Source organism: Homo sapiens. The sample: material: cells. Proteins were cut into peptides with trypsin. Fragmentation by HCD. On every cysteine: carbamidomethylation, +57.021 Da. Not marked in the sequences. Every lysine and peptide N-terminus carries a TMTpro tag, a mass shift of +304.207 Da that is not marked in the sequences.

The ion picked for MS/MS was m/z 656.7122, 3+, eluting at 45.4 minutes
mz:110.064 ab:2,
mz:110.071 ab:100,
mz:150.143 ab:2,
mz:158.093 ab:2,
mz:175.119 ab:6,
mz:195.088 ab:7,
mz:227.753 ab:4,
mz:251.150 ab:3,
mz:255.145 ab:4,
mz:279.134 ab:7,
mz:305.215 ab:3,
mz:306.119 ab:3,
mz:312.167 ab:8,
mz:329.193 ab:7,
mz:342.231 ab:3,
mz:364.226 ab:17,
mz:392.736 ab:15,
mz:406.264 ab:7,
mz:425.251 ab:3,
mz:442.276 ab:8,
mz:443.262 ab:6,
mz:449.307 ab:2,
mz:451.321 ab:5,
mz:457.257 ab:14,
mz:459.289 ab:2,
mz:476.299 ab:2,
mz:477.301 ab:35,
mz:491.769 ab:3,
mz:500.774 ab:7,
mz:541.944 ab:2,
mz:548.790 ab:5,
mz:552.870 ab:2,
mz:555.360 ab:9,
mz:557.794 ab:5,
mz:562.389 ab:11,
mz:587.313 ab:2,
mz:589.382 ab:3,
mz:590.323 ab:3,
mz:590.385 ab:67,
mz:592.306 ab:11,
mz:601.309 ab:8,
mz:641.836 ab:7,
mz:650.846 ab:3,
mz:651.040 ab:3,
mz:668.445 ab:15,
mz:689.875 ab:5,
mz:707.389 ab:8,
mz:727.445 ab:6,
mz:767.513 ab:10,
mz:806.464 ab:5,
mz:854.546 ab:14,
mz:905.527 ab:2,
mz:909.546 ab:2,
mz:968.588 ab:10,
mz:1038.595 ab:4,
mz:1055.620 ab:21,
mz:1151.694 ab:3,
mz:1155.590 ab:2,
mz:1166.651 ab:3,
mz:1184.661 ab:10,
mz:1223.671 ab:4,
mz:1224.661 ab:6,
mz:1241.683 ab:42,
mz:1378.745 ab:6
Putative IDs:
1) TALHGESNSVLIIGPR, probability 99%
Calculated mass: 1967.1125 Da
Error: +1.2 ppm
Matched intensity: 90%
Cleavages seen: 14 of 15
Measured neutral mass: 1967.115 Da
Order taken from the database: G14-P15
Explained peaks:
ion	m/z
immonium H	110.071
y1-NH3	158.093
y1	175.119
int(HG)	195.088
int(LH)	251.150
y2-NH3	255.145
cleaved tag	305.215
y3-NH3	312.167
y3	329.193
b4++	364.226
b5++	392.736
b1	406.264
y4-NH3	425.251
y4	442.276
a2	449.307
b6++	457.257
b2-H2O	459.289
b2	477.301
b7-H2O++	491.769
b7++	500.774
b8-H2O++	548.790
y5	555.360
b8++	557.794
a3	562.389
b3	590.385
b9-H2O++	592.306
b9++	601.309
b10-H2O++	641.836
b10++	650.846
precursor-NH3+++	651.040
y6	668.445
y13++	689.875
b11++	707.389
b4	727.445
y7	767.513
y8	854.546
y9	968.588
y10-NH3	1038.595
y10	1055.620
y11-H2O	1166.651
y11	1184.661
y12-H2O	1223.671
y12-NH3	1224.661
y12	1241.683
y13	1378.745